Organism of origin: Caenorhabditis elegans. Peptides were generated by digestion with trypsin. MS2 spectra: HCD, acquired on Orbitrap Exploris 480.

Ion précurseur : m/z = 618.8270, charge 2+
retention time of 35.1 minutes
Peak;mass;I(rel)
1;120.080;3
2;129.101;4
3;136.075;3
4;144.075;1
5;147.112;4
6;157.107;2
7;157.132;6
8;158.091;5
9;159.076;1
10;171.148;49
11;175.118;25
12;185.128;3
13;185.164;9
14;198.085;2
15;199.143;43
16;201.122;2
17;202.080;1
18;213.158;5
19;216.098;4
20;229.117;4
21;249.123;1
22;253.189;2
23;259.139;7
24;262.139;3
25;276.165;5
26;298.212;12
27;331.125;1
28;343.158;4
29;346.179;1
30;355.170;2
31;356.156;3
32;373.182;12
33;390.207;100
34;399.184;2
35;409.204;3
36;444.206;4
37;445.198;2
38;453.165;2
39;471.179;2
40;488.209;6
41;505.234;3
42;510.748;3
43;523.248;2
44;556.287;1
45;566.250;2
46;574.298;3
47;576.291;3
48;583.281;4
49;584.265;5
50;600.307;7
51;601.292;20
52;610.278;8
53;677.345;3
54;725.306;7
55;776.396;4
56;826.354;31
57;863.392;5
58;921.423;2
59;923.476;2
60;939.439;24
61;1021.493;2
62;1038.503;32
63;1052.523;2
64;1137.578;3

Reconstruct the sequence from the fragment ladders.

Charge 2+ and m/z 618.8270 put the neutral mass of the precursor at 1235.639 Da.

y ladder, starting at 19.018 for water plus a proton, read from the C-terminus:
y1 147.112: +128.094 = K
y2 262.139: +115.027 = D
y3 409.204: +147.065 = F
y4 523.248: +114.044 = N
y5 610.278: +87.030 = S
y6 725.306: +115.028 = D
y7 826.354: +101.048 = T
y8 939.439: +113.085 = L/I
y9 1038.503: +99.064 = V
y10 1137.578: +99.075 = V
From the last y ion to the whole peptide (MH+): 99.07 = V

b ladder from the N-terminus, baseline proton = 1.007:
b2 199.143: +198.136 = a gap consistent with V + V
b3 298.212: +99.069 = V

VVVLTDSNFDK matches; calculated mass 1235.640 Da. The ladders do not distinguish L from I.

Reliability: 99%
Matched peaks:
* 147.112 = y1
* 262.139 = y2
* 409.204 = y3
* 523.248 = y4
* 610.278 = y5
* 725.306 = y6
* 826.354 = y7
* 939.439 = y8
* 1038.503 = y9
* 1137.578 = y10
* 199.143 = b2
* 298.212 = b3
* 129.101 = y1-18
* 505.234 = y4-18
* 921.423 = y8-18
* 510.748 = y9-18^2
* 171.148 = a2
* 185.164 = internal-VL-28
* 202.080 = internal-SN
* 213.158 = internal-VL
* 120.080 = F immonium